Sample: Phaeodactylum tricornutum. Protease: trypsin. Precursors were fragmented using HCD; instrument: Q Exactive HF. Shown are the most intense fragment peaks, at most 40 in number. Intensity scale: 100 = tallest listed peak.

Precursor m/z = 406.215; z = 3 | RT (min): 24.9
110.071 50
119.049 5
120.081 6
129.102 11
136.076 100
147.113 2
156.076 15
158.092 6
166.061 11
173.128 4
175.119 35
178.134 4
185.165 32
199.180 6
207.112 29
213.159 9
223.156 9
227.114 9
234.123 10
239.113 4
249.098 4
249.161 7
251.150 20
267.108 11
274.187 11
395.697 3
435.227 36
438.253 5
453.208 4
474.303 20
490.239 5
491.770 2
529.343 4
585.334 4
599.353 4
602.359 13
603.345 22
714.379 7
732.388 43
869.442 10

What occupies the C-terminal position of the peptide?
R, that is, arginine.

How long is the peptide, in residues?
Number of residues: 10.

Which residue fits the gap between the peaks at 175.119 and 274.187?
That is a gap of 99.068, so it matches valine (V) (residue mass 99.068).

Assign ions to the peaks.
110.07: H immonium, 136.08: Y immonium, 158.09: y1-NH3+, 175.12: y1+, 185.17: int(IV-CO), 207.11: a2+, 213.16: int(IV), 223.16: int(LH-CO), 234.12: b4-H2O++, 239.11: int(HE-CO), 249.10: int(HE-H2O), 251.15: int(LH), 267.11: int(HE), 274.19: y2+, 435.23: y7++, 474.30: y4+, 491.77: y8++, 585.33: y5-H2O+, 603.35: y5+, 714.38: y6-H2O+, 732.39: y6+, 869.44: y7+

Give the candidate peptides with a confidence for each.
{"AYLHEESIVR": 0.99}